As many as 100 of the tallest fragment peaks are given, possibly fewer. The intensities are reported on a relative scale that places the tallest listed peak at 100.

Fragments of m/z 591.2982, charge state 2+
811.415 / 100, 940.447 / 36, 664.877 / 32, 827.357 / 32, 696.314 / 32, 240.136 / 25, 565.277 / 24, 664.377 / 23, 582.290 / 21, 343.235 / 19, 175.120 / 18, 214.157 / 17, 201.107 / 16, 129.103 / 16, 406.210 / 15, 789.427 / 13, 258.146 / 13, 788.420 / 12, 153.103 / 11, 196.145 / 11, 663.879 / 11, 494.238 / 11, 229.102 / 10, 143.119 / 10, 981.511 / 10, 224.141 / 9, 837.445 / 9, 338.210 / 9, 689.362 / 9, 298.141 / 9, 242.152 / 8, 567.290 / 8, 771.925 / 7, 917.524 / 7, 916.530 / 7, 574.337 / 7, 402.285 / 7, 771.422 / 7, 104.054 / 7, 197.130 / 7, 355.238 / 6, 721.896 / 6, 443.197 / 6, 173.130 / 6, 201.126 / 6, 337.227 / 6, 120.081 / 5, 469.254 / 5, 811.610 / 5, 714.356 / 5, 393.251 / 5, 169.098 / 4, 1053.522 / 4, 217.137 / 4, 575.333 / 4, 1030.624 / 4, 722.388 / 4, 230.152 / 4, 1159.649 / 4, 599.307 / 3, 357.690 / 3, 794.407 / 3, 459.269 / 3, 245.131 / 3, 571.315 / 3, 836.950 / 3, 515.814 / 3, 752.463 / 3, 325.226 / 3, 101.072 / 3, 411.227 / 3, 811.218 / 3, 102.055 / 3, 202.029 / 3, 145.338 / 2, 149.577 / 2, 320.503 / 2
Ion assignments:
y1 +R: 175.12
y4 +GFD: 494.24
y5 +A: 565.28
y6 +M: 696.31
y7 +M: 827.36
y8 +L: 940.45
y9 +L: 1053.52
b2 +QL: 242.15
b3 +L: 355.24
b2-H2O: 224.14
b3-H2O: 337.23
b3-NH3: 338.21
b4-NH3: 469.25
b5-H2O: 599.31
a1: 101.07
a2: 214.16
p-H2O²⁺: 582.29
M immonium: 104.05
F immonium: 120.08
Possible sequences:
1. QLLMMAGFDR (99%)
Chemical formula: C51H84N14O14S2 | Calculated monoisotopic mass: 1180.5733 Da | Intensity explained: 32% | Bond coverage: 7 of 9 | Source protein: Aspartate--tRNA(Asp/Asn) ligase (aspS, A0A4P6HGZ5) | Position in protein: 215-224 | Precursor neutral mass: 1180.582 Da
Probably co-isolated: LSGIPFSFSAR/2 at m/z 591.32, with b2 201.13, b3 258.15, y5 567.29, y6 714.36, y7 811.42

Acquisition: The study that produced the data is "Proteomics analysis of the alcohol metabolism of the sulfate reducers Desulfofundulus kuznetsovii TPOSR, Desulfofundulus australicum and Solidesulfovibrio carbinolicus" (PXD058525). Experimental condition: material: cells; genotype: wild type; treatment: electron donor: ethanol; dose: 20 mM; medium: sulfate basal medium with cobalt and vitamin B12; time: mid-exponential phase. The peptides come from proteins digested with trypsin. Mass spectrometer Orbitrap Exploris 480, fragmentation HCD.